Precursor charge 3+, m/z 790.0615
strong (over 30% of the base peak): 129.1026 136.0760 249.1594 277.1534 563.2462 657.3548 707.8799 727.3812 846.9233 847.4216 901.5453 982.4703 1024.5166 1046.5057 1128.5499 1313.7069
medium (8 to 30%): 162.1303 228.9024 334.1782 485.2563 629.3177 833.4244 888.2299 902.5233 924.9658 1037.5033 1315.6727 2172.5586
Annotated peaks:
y8 901.5453
y12 1313.7069
y12++ 657.3548
y13++ +T 707.8799
y15++ +DY 846.9233
y17++ +GV 924.9658
y18++ +D 982.4703
y20++ +GA 1046.5057
b2 +IY 277.1534
b3 +G 334.1782
y1-H2O 129.1026
y20-H2O++ 1037.5033
a2 249.1594
imm. Y 136.0760
y15++ iso1 847.4216
Shortlist:
1. IYGADGVDYTPEADAEIARLTK (fairly confident, 90%)
Modified residues: none; Formula: C104H162N26O37; Bonds covered: 8 of 21; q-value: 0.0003; Protein match: Formate--tetrahydrofolate ligase (fhs, A0A4P9C900); Protein's organism: Eubacterium maltosivorans

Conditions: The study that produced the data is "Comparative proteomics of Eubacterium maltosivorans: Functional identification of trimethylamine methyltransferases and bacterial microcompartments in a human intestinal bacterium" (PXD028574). This one is from Eubacterium maltosivorans. The sample: material: cells; medium: basal medium with 2.5 g/L peptone and 2.5 g/L yeast extract; treatment: carnitine; dose: 20 mM; time: late exponential phase. Protein digestion was performed with trypsin. Instrument used: Orbitrap Exploris 480. Fragmentation used: HCD.